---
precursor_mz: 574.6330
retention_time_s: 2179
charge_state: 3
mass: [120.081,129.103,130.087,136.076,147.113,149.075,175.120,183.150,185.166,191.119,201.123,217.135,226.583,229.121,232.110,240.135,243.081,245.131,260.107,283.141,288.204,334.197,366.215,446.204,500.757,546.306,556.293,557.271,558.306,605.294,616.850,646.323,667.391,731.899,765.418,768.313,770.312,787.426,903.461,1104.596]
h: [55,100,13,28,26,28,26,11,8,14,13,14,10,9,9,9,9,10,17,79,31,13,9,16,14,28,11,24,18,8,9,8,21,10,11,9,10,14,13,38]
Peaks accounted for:
147.113,y1
765.418,y6
1104.596,y9
616.850,y10(2+)
731.899,y12(2+)
260.107,b2
129.103,y1-H2O
130.087,y1-NH3
243.081,b2-NH3
232.110,a2
136.076,Imm-Y
Proposed sequence: MQTEKPLEELYNVK
How sure: good
PTMs: none
Formula: C76H124N18O25S
Intensity explained: 34%
Bonds covered: 5 of 13
Measured neutral mass: 1720.877 Da

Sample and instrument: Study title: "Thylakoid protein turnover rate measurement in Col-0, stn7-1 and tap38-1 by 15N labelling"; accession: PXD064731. Species: Arabidopsis thaliana. Experimental condition: strain: Col-0; genotype: wild type; treatment: 15N metabolic labelling. Enzyme used for proteolysis: trypsin. The instrument was Orbitrap Exploris 240, and the fragmentation method was HCD.